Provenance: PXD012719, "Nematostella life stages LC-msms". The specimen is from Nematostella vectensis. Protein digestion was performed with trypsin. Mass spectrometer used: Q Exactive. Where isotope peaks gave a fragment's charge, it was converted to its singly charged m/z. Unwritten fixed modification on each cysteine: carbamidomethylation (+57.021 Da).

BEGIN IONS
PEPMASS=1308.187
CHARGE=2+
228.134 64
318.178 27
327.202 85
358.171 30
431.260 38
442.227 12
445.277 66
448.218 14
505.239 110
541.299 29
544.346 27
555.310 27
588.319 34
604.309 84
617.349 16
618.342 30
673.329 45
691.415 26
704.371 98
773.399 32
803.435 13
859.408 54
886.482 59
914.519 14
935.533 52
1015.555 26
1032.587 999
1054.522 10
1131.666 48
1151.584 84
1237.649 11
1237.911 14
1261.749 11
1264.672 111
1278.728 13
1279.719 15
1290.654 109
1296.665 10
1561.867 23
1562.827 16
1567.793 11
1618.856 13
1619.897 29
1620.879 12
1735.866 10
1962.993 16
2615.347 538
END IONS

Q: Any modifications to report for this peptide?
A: Modifications to report: none.

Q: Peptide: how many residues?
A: Length: 23 residues.

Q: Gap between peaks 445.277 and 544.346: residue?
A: Taking the difference yields 99.069, in agreement with valine (V), residue mass 99.068.

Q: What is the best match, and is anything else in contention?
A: INVIDVNDNGPWFVPPFFVGQIK
Probability correct: 0.99

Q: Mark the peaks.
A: b2+ at 228.134, b3+ at 327.202, int NVID at 442.227, y4+ at 445.277, y5+ at 544.346, b5+ at 555.310, int PPFFV at 588.319, y6+ at 691.415, y8+ at 935.533, y9-NH3+ at 1015.555, y9+ at 1032.587, b10+ at 1054.522, y10+ at 1131.666, b11+ at 1151.584, y11+ at 1278.728, y13+ at 1561.867, y14+ at 1618.856

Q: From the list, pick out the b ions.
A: b2, b3, b5, b10 and b11.